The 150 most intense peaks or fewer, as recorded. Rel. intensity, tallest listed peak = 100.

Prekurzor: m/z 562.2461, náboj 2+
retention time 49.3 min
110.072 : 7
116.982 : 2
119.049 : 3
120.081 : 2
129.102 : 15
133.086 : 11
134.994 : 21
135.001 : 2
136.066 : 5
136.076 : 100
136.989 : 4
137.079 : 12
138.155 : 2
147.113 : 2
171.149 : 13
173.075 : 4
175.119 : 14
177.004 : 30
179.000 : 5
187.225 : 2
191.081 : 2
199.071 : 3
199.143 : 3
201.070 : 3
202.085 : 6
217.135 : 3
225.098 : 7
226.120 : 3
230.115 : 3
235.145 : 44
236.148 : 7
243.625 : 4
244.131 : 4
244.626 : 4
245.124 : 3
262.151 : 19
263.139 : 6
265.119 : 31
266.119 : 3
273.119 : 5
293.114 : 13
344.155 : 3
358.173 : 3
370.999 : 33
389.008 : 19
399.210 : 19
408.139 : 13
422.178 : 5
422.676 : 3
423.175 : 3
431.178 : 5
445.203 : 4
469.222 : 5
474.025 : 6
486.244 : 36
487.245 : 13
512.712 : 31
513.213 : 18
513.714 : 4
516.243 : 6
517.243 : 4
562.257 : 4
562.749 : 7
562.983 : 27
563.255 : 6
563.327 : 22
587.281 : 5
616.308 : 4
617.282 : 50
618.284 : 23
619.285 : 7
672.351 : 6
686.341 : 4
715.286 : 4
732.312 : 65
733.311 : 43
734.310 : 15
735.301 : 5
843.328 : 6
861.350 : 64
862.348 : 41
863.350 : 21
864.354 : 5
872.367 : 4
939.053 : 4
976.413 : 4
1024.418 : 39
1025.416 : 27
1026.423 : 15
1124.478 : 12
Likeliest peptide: VYEDMSHSR
Chance of being right: 99%
Modifications: none
Chemical formula: C46H70N14O17S
Mass error: +1.1 ppm
Source protein: T-cell antigen CD7 (CD7, P09564)
Residues: 221-229
Protein's organism: Homo sapiens
Explained peaks: {"136.076": "Y immonium", "732.312": "y_6", "861.350": "y_7", "617.282": "y_5", "235.145": "a_2", "733.311": "y_6 iso1", "862.348": "y_7 iso1", "1024.418": "y_8", "486.244": "y_4", "265.119": "internal-YE-CO", "512.712": "y_8²⁺", "1025.416": "y_8 iso1", "618.284": "y_5 iso1", "863.350": "y_7 iso2", "399.210": "y_3", "262.151": "y_2", "513.213": "y_8²⁺ iso1", "1026.423": "y_8 iso2", "734.310": "y_6 iso2", "175.119": "y_1", "408.139": "internal-YED", "293.114": "internal-YE", "487.245": "y_4 iso1", "137.079": "Y immonium iso1", "110.072": "H immonium", "236.148": "a_2 iso1", "619.285": "y_5 iso2", "225.098": "internal-SH", "263.139": "b_2", "431.178": "y_7²⁺", "422.178": "y_7-H2O²⁺", "864.354": "y_7 iso3", "513.714": "y_8²⁺ iso2", "243.625": "y_4²⁺", "715.286": "y_6-NH3", "422.676": "y_7-H2O²⁺ iso1", "423.175": "y_7-H2O²⁺ iso2", "266.119": "internal-YE-CO iso1"}

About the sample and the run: Sample: Homo sapiens. Fragmentation was carried out by HCD.